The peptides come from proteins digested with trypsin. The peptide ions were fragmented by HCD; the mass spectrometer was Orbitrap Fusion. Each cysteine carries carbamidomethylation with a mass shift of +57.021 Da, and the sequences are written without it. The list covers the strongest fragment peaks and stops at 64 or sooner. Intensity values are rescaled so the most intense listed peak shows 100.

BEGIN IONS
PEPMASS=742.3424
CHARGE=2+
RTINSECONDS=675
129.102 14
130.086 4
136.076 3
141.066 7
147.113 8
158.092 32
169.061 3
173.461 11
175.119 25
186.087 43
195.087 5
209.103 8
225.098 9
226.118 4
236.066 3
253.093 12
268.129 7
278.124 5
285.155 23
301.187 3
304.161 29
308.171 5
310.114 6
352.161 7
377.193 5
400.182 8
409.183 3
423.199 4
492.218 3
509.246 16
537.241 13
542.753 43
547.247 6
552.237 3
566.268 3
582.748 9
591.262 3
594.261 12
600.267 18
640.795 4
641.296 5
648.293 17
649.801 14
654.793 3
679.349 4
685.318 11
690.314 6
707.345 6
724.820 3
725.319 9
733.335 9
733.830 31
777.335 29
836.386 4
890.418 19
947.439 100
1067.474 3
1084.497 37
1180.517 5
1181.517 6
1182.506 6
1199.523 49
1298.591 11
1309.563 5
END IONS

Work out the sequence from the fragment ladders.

The precursor ion (m/z 742.3424, charge 2+) has a neutral mass of 1482.670 Da.

For the y series, read from the C-terminus and start from water plus a proton (19.018):
y1 175.119: +156.101 = R
y2 304.161: +129.042 = E
y4 547.247: +243.086 = possibly D + Q, or E + N, or G + W (order not shown)
y5 648.293: +101.046 = T
y6 777.335: +129.042 = E
y7 890.418: +113.083 = L/I
y8 947.439: +57.021 = G
y9 1084.497: +137.058 = H
y10 1199.523: +115.026 = D
y11 1298.591: +99.068 = V
Taking the last y ion from MH+ leaves 185.09 = possibly A + N, or G + Q (order not shown)

b ladder, starting at 1.007 for a proton, read from the N-terminus:
b2 186.087: +185.080 = possibly A + N, or G + Q (order not shown)
b3 285.155: +99.068 = V
b4 400.182: +115.027 = D
b5 537.241: +137.059 = H
b6 594.261: +57.020 = G
b7 707.345: +113.084 = L/I
b8 836.386: +129.041 = E
b ion 1180.517: +344.131 = a gap, left open
b ion 1309.563: +129.046 = E
Step from the final b ion to the whole peptide (MH+ - H2O): 156.10 = R

The steps fix [185.080 Da]VDHGLET[243.086 Da]ER, where a mass stands for residues that they leave open. L = Leu or Ile.

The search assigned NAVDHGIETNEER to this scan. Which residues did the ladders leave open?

185.080 Da is NA, whose residues add up to 185.080.
243.086 Da is NE, whose residues add up to 243.086.
Calculated mass 1482.670 Da; observed 1482.670 Da.

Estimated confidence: 0.99
Labelled peaks: a2 = 158.09 | b2-NH3 = 169.06 | y1 = 175.12 | b2 = 186.09 | internal-HG = 195.09 | internal-DH-CO = 225.10 | internal-DH = 253.09 | b3-NH3 = 268.13 | b3 = 285.16 | y2 = 304.16 | internal-HGI = 308.17 | internal-DHG = 310.11 | internal-VDH = 352.16 | b4 = 400.18 | internal-VDHG = 409.18 | internal-AVDH = 423.20 | a5 = 509.25 | b5 = 537.24 | y9^2 = 542.75 | y4 = 547.25 | a6 = 566.27 | y10-H2O^2 = 591.26 | b6 = 594.26 | y10^2 = 600.27 | y11-H2O^2 = 640.80 | y11-H2O^2 13C = 641.30 | y5 = 648.29 | y11^2 = 649.80 | a7 = 679.35 | y12^2 = 685.32 | b7-NH3 = 690.31 | b7 = 707.35 | prec-H2O^2 = 733.34 | prec-NH3^2 = 733.83 | y6 = 777.34 | b8 = 836.39 | y7 = 890.42 | y8 = 947.44 | y9-NH3 = 1067.47 | y9 = 1084.50 | b11 = 1180.52 | y10-H2O = 1181.52 | y10-NH3 = 1182.51 | y10 = 1199.52 | y11 = 1298.59 | b12 = 1309.56